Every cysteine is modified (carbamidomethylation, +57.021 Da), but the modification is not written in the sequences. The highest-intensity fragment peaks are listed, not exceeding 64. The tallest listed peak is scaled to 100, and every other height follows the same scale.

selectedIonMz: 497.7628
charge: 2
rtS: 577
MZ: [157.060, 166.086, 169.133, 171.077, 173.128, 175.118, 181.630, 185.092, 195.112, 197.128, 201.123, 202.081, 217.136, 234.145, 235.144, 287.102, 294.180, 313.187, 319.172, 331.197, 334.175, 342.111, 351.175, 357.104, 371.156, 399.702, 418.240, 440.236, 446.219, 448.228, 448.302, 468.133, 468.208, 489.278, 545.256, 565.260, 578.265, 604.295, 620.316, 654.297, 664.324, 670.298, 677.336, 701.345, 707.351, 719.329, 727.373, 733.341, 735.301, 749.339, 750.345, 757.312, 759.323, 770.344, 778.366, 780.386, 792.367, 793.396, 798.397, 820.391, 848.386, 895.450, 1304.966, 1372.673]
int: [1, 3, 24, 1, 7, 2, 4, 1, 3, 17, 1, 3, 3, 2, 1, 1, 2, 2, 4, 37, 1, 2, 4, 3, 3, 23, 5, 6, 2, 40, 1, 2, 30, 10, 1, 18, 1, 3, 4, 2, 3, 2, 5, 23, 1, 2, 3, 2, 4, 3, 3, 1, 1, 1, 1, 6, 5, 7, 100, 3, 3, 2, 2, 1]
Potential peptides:
  VPPPSADPSK | 99%
Theoretical neutral mass: 993.5131 Da | Mass error: -2.1 ppm | Cleavages seen: 7 of 9 | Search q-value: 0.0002 | Peptide ends: one end was not made by the enzyme | Order taken from the database: S5-A6, S9-K10
Annotated peaks: 798.40 = y8; 448.23 = y9^2+; 331.20 = y3; 468.21 = int. PPSAD; 169.13 = a2; 399.70 = y8^2+; 701.35 = y7; 565.26 = int. PPPSAD; 197.13 = b2; 780.39 = y8-H2O; 351.18 = y7^2+; 371.16 = int. PSAD; 604.30 = y6; 664.32 = b7; 195.11 = int. PP; 895.45 = y9; 294.18 = b3; 234.15 = y2; 446.22 = y4; 313.19 = y3-H2O; 185.09 = int. PS

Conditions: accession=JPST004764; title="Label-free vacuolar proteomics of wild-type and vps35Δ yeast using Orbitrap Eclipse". Sample organism: Saccharomyces cerevisiae. Sample details: strain: BY4741; material: isolated vacuoles; genotype: vps35 deletion; time: stationary phase. The peptides result from digestion with trypsin. Run on Orbitrap Eclipse, fragmented with HCD.